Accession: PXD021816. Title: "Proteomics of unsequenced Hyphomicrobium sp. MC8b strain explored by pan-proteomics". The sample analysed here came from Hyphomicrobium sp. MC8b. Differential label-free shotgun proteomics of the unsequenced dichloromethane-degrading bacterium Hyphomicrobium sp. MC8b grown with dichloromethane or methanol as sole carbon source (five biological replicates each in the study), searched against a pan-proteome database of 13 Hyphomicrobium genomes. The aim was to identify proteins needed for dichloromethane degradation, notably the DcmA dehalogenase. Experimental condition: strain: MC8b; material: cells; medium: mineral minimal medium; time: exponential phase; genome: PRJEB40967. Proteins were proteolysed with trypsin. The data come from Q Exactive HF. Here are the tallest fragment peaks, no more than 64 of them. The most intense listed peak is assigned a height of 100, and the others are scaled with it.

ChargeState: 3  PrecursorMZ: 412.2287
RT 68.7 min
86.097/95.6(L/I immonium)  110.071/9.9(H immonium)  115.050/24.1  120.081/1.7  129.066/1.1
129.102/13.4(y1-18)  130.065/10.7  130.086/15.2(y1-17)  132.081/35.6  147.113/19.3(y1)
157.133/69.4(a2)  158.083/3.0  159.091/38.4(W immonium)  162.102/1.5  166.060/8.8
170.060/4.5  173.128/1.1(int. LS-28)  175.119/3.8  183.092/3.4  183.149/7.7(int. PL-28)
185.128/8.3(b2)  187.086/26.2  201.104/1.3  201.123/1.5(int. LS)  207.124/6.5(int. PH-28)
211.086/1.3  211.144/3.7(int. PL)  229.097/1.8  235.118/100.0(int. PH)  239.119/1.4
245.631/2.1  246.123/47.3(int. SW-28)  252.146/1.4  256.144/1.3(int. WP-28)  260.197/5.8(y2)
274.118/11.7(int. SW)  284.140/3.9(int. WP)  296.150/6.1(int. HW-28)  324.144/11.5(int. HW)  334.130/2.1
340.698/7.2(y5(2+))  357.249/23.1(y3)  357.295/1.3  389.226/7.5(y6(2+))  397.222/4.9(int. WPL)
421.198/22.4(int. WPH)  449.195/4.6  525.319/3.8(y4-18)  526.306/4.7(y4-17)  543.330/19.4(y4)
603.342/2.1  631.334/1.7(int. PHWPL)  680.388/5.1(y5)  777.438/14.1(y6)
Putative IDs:
1. ALSWPHWPLK (very high)
Calculated mass: 1233.6659 Da; Precursor error: -1.3 ppm; Explained intensity: 80%; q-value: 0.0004; Order taken from the database: A1-L2, S3-W4